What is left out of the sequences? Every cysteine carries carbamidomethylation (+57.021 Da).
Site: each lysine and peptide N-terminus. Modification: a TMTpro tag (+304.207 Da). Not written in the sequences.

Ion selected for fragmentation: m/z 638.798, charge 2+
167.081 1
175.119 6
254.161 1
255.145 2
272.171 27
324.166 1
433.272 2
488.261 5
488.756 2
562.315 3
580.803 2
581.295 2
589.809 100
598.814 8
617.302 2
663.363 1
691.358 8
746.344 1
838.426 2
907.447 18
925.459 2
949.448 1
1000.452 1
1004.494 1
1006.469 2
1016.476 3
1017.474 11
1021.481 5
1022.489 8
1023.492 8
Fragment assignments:
* 175.119 = y1
* 272.171 = y2
* 433.272 = b1
* 562.315 = b2
* 691.358 = b3
* 838.426 = b4
* 254.161 = y2-18
* 255.145 = y2-17
* 488.261 = y4-98
* 617.302 = y5-98
* 746.344 = y6-98
* 907.447 = b5-98
* 1004.494 = b6-98
* 663.363 = a3
* 589.809 = p-98^2
First choice: QEEFS(ph)PR (prob. 99%)
PTMs: phosphorylation on S5; Chemical formula: C46[13C]7H83N12[15N]2O20P; Calculated mass: 1275.5821 Da; Explained intensity: 76%; Backbone bonds with an ion: 6 of 6; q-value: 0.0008; Protein: Nuclear receptor corepressor 1 (NCOR1, O75376); Residues: 1107-1113; Observed mass: 1275.581 Da; Order not fixed by the main ion series: none

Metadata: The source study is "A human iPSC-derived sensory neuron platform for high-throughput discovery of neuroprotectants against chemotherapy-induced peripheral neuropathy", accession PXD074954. Organism: Homo sapiens. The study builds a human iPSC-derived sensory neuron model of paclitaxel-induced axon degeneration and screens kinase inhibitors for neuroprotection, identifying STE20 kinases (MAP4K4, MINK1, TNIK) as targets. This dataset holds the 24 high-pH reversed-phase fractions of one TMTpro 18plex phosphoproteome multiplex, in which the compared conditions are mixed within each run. Conditions of this sample: run type: fraction series; extract: Fe-NTA phosphopeptide enrichment; fraction: 17. Cleaved with trypsin. Fragmentation was carried out by HCD, with Orbitrap Ascend as the instrument.